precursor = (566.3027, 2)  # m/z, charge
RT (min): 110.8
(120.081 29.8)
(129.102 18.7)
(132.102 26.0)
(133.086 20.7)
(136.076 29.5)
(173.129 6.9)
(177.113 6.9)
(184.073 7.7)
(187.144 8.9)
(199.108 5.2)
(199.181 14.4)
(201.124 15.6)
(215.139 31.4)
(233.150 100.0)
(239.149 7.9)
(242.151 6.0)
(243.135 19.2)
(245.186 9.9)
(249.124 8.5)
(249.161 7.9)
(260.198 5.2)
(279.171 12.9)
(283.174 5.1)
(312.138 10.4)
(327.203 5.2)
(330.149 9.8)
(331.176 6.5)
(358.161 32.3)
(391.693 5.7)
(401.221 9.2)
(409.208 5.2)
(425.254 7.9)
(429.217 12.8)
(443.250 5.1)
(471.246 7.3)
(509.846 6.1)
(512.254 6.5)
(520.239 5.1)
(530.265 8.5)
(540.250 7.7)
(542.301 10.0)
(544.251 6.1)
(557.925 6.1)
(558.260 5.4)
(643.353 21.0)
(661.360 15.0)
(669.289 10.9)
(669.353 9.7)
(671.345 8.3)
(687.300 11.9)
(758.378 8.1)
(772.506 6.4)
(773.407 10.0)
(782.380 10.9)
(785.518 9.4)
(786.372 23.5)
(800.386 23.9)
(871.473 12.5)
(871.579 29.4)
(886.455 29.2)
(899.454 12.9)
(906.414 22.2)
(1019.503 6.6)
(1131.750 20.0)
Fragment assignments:
132.10 y1
215.14 a2
233.15 y2
243.14 b2
312.14 internal PTM-H2O
330.15 internal PTM
358.16 b3
429.22 internal PTMV
443.25 a4
471.25 b4
530.27 internal PTMVT
643.35 y6-H2O
661.36 y6
669.35 b6
782.38 b7-H2O
800.39 b7
899.45 b8
Best match: IEDLPTMVTL
Estimated confidence: 0.99
Formula: C50H86N10O17S
Calculated monoisotopic mass: 1130.5893 Da
Share of listed intensity explained: 40%
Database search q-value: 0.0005

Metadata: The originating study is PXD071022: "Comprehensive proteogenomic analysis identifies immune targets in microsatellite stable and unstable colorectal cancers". Source species: Homo sapiens. Conditions of this sample: material: primary tumor tissue (colon); clinical group: colorectal adenocarcinoma; extract: HLA class I peptides (W6/32 immunoprecipitation). Enzyme field: none; sample not digested. Acquisition was done on Orbitrap Ascend.